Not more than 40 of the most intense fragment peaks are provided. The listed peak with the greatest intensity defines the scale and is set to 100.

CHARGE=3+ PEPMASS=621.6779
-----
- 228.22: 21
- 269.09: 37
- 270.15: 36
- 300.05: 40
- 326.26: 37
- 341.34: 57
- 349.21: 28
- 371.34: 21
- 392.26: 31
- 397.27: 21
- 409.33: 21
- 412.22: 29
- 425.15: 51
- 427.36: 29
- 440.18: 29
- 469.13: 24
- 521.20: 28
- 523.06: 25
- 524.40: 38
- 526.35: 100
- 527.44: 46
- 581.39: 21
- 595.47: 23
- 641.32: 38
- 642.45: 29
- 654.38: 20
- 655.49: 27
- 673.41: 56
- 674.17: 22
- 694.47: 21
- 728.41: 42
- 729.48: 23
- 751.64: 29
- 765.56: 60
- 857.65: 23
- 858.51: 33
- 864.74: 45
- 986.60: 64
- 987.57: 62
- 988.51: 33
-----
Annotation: no assignments
Assignment: unknown
Observed mass: 1862.012 Da

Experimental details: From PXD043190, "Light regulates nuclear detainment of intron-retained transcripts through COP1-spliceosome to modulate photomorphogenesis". Species of origin: Arabidopsis thaliana. Sample details: genotype: DCS4 overexpression (Flag tag); treatment: immunoprecipitation bait DCS4 (Flag tag). Proteins were cut into peptides with trypsin. Spectra were acquired by HCD fragmentation; the instrument was Orbitrap Fusion. The fragment scans are low resolution (about ±0.5 m/z).